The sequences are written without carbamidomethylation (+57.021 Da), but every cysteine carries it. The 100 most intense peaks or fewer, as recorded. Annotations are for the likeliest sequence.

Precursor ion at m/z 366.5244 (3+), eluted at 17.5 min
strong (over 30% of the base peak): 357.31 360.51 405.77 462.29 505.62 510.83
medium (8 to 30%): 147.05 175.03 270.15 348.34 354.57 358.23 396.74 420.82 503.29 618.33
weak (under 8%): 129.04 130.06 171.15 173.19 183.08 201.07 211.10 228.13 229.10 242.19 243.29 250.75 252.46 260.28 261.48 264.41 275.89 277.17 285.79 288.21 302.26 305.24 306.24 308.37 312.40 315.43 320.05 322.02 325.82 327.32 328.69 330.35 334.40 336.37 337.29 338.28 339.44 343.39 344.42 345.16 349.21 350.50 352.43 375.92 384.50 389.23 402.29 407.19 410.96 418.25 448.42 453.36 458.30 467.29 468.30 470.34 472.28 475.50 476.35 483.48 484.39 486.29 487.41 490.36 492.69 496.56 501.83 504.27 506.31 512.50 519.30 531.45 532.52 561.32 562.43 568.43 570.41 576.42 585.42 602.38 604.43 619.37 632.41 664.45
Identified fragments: y_5 = 519.30; y_6 +G = 576.42; y_7(2+) +H = 357.31; y_8(2+) +P = 405.77; y_9(2+) +L = 462.29; y_10(2+) +S = 505.62; b_2 +SS = 175.03; b_10(2+) = 476.35; y_7-H2O(2+) = 348.34; y_8-H2O(2+) = 396.74; b_3-H2O = 270.15; y_1 or a_2 = 147.05; parent-H2O(3+) = 360.51
Assignment: SSLPHGVASDK, 99%
PTMs: none
Monoisotopic mass: 1096.5513 Da
Error: +0.1 ppm
Bond coverage: 7 of 10
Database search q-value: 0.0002
From protein: Uncharacterized peptidase YqhT (yqhT, P54518)
Residues: 191-201
Protein's organism: Bacillus subtilis
Observed mass: 1096.551 Da

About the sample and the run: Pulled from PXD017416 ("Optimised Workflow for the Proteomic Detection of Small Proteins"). The biological source of the sample is Bacillus subtilis subsp. subtilis str. 168. Recorded for this sample: strain: 168 trp+; material: cells; extract: trypsin digest; method: LTQ Orbitrap Elite, CID. Protease for the digest: trypsin. Precursors were fragmented using CID. Expect fragment mass errors of up to 0.5 m/z.